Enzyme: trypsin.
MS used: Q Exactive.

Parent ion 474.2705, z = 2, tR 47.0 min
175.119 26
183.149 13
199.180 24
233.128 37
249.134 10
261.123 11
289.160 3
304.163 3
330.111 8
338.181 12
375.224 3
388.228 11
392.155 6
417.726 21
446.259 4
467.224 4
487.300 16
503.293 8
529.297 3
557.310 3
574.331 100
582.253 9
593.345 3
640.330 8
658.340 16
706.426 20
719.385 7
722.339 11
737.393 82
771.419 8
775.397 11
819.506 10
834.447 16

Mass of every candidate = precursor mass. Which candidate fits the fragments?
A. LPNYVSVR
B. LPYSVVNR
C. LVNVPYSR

Choose B, LPYSVVNR. A count of matched b and y ions gives 4 for A, 8 for B and 3 for C.

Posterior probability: 0.99
Fragment ions: 175.119 y1, 289.160 y2, 388.228 y3, 487.300 y4, 574.331 y5, 737.393 y6, 834.447 y7, 417.726 y7^2, 557.310 y5-NH3, 719.385 y6-H2O, 183.149 a2, 233.128 internal-PY-CO, 261.123 internal-PY